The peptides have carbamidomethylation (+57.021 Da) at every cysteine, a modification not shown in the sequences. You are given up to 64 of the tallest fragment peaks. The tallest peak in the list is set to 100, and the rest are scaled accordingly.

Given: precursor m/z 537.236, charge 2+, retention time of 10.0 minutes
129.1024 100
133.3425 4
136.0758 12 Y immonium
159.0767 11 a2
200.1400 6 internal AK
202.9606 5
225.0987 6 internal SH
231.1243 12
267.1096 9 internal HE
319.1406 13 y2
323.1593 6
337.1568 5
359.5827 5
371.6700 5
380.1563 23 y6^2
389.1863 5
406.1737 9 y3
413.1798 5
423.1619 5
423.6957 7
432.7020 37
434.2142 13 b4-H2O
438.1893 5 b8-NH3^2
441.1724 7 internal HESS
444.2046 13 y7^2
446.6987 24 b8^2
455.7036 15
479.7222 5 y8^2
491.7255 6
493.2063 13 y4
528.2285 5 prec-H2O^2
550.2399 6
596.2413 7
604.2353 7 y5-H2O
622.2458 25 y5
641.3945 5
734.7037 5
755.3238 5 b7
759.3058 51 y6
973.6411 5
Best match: DAKHESSHY
Conf.: near certain, 99%
Calculated monoisotopic mass: 1072.4574 Da
Cleavages seen: 8 of 8
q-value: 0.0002
Source protein: Talin-1 isoform X1 (LOC113499982, A0A7E5W6Y1)
Residues: 3300-3308
Residues whose order the peaks leave open: none

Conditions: Sampled organism(s): Trichoplusia ni. Experimental condition: strain: High Five cells; material: purified recombinant human UBR4/KCMF1/CALM1 complex with copurified insect proteins; extract: HisTrap affinity and size-exclusion purification. Proteins were digested with Asp-N. Spectra were recorded on Orbitrap Exploris 480 using HCD fragmentation.